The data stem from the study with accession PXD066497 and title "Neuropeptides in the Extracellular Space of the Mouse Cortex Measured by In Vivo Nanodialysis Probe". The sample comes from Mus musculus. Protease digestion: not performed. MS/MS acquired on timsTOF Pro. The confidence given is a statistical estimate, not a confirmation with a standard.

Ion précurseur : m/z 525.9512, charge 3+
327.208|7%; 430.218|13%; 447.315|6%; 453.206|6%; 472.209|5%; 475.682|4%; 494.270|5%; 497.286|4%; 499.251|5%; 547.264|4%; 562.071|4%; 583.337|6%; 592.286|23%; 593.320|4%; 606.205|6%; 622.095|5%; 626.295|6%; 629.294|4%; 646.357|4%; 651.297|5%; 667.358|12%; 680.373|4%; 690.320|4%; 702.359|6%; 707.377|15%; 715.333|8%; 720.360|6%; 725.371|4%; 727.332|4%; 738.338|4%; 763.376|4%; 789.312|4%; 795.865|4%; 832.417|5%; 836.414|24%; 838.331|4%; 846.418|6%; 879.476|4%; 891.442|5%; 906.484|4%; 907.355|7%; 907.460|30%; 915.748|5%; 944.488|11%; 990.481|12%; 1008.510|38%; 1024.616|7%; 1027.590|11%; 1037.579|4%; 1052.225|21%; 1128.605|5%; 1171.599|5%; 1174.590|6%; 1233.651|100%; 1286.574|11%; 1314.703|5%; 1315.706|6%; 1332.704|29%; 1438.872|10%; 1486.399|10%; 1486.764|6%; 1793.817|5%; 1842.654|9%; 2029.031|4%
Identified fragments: 707.377: y6, 836.414: y7 +E, 907.460: y8 +A, 1008.510: y9 +T, 1233.651: y11 +PK, 1332.704: y12 +V, 990.481: y9-H2O, 1314.703: y12-H2O, 1315.706: y12-NH3
ID: DKVPKTAENFRALS - high, 90%
PTMs: none; Chemical formula: C69H114N20O22; Theoretical neutral mass: 1574.8417 Da; Intensity explained: 42%; Source protein: Peptidyl-prolyl cis-trans isomerase A (Ppia, P17742); Species: Mus musculus; Neutral mass: 1574.832 Da